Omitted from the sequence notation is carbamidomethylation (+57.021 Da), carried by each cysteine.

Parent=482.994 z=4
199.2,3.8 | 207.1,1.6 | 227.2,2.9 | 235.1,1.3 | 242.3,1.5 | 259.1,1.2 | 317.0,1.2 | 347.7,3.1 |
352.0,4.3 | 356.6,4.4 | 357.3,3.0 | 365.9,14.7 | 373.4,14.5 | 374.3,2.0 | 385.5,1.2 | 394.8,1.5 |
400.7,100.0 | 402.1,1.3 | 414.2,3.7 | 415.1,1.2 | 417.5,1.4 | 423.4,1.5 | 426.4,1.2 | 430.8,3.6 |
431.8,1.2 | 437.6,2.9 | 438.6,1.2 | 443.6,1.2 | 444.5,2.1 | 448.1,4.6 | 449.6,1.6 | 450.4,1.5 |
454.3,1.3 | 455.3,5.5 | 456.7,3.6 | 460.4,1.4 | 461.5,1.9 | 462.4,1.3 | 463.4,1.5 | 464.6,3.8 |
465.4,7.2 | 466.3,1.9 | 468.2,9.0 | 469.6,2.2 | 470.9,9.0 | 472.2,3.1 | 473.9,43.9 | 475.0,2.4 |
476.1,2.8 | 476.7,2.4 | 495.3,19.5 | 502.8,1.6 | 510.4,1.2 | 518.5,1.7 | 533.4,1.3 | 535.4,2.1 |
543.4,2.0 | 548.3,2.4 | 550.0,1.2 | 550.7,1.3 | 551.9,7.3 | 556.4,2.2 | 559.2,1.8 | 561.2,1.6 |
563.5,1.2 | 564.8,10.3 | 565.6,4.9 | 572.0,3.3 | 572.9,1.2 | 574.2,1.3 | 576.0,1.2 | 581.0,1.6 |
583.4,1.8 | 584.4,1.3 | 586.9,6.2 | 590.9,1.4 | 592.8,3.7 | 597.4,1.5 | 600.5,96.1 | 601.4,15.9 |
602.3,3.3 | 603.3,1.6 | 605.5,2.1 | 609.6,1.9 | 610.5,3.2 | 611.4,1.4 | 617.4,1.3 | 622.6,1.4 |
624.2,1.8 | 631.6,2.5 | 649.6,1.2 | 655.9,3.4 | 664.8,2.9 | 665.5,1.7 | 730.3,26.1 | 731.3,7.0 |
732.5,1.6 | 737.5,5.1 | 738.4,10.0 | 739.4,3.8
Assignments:
y6++	373.4
y8++	495.3
y9++	551.9
y10++	600.5
y10+++	400.7
b3	357.3
b4	472.2
b6	730.3
b6++	365.9
b8++	470.9
b6 M+1	731.3
Peptide call: KIDDEEPIEDIRDVSR
Conf.: 0.99
Close rivals: none found
Chemical formula: C80H133N23O32 | Theoretical neutral mass: 1927.9487 Da | Share of listed intensity explained: 52% | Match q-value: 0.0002 | Precursor neutral mass: 1927.947 Da

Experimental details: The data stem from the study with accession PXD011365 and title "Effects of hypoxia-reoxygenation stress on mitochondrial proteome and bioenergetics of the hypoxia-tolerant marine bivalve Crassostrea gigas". Species sampled: Magallana gigas. Proteins were digested with trypsin. Fragments were measured at unit resolution, so match them within 0.5 m/z.